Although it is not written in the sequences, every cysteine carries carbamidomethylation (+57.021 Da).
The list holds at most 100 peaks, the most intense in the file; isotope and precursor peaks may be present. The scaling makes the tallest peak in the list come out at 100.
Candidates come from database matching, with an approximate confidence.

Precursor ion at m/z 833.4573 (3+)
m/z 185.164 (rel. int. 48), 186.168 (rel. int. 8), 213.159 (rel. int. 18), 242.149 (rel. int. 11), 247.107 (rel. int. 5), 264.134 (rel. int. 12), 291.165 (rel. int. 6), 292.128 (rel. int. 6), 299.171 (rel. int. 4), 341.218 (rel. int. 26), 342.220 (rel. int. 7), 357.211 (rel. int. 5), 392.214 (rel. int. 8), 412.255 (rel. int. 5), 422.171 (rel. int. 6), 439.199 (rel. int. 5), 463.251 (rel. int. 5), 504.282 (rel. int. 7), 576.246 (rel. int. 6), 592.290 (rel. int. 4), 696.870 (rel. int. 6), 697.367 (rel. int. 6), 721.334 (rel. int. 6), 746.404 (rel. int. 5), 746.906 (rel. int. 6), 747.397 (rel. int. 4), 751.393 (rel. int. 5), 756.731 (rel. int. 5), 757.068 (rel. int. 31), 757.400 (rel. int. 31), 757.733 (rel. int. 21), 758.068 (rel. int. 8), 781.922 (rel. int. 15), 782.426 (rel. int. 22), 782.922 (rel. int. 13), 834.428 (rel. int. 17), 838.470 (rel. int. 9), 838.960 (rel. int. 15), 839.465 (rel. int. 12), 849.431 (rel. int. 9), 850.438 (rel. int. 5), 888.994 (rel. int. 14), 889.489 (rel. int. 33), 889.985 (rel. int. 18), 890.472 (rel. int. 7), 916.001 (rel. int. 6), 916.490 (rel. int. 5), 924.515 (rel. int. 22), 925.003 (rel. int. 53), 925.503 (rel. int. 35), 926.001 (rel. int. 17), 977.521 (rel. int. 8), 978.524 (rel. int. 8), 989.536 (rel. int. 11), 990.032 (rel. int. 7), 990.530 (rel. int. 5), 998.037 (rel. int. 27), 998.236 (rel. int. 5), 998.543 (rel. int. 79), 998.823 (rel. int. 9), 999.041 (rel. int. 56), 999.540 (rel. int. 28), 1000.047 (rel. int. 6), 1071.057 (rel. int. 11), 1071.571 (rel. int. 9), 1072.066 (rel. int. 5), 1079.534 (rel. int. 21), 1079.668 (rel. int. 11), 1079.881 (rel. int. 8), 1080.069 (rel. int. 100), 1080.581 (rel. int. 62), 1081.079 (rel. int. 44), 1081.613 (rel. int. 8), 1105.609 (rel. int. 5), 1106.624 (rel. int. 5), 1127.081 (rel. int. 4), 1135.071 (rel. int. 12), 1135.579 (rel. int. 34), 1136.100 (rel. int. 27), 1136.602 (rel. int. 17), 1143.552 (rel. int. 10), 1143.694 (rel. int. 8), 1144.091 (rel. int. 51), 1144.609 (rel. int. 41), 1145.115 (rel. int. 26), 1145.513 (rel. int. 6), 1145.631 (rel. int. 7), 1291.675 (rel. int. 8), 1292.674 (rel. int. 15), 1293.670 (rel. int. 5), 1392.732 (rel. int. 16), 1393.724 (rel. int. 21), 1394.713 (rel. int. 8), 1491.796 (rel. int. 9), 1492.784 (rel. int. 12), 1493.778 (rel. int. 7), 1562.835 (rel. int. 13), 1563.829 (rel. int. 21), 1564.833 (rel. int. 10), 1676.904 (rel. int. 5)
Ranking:
* VIQYFATIAVTGEKKKEEATSGK (99%)
Mods: none; Calculated mass: 2497.3428 Da; Precursor error: +2.9 ppm; Bonds covered: 18 of 22; Protein's organism: Mus musculus; Residues whose order the peaks leave open: V1-I2, G12-E13, S21-K23
Identified fragments: a2+ (185.16) | a2+ M+1 (186.17) | b2+ (213.16) | y3+ (291.17) | b3+ (341.22) | b3+ M+1 (342.22) | internal-ATIA (357.21) | y4+ (392.21) | internal-QYF (439.20) | y5+ (463.25) | b4+ (504.28) | y6+ (592.29) | y13++ (696.87) | y13++ M+1 (697.37) | y7+ (721.33) | y14++ (746.40) | y14++ M+1 (746.91) | y15++ (781.92) | y15++ M+1 (782.43) | y15++ M+2 (782.92) | y16++ (838.47) | y8+ (849.43) | y8+ M+1 (850.44) | y17++ (888.99) | y18-NH3++ (916.00) | y18++ (924.52) | y9+ (977.52) | y9+ M+1 (978.52) | b9-H2O+ (989.54) | y19++ (998.04) | y20-NH3++ (1071.06) | y10+ (1105.61) | y12+ (1291.68) | y13+ (1392.73) | b13+ (1393.72) | y14+ (1491.80) | y15+ (1562.84) | y15+ M+1 (1563.83) | y15+ M+2 (1564.83)

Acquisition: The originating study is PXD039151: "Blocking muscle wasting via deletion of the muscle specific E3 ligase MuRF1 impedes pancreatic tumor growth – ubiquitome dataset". Material from Mus musculus was analysed. The enzyme used for digestion was trypsin. Note that the data were acquired on Orbitrap Fusion Lumos with HCD fragmentation.